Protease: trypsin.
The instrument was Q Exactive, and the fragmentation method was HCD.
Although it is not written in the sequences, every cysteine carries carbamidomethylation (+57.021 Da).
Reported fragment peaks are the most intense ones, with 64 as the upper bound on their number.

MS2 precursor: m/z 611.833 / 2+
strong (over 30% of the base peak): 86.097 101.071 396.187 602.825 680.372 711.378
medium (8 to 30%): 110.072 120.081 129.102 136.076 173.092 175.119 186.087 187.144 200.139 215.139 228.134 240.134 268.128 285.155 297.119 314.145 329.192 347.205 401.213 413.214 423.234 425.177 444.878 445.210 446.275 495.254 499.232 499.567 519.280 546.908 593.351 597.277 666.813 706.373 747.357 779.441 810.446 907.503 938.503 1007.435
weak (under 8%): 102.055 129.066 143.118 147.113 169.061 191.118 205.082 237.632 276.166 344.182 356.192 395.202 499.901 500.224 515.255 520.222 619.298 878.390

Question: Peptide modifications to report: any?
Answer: No, there is none to report.

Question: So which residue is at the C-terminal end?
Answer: Arginine, written R.

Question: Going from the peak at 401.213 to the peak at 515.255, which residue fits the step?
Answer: The interval measures 114.042 and matches asparagine (N), residue mass 114.043.

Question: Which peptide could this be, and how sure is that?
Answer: QGVQVPVNPER
Chance of being right: 0.99

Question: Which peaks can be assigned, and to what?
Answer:
| m/z | ion |
|---|---|
| 101.07 | a1 |
| 102.06 | imm. E |
| 169.06 | b2-NH3 |
| 175.12 | y1 |
| 186.09 | b2 |
| 268.13 | b3-NH3 |
| 285.16 | b3 |
| 356.19 | y6++ |
| 395.20 | b4-H2O |
| 396.19 | b4-NH3 |
| 401.21 | y3 |
| 413.21 | b4 |
| 495.25 | b5-NH3 |
| 515.26 | y4 |
| 602.83 | precursor-H2O++ |
| 711.38 | y6 |
| 810.45 | y7 |
| 938.50 | y8 |

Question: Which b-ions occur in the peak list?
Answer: b2, b3 and b4.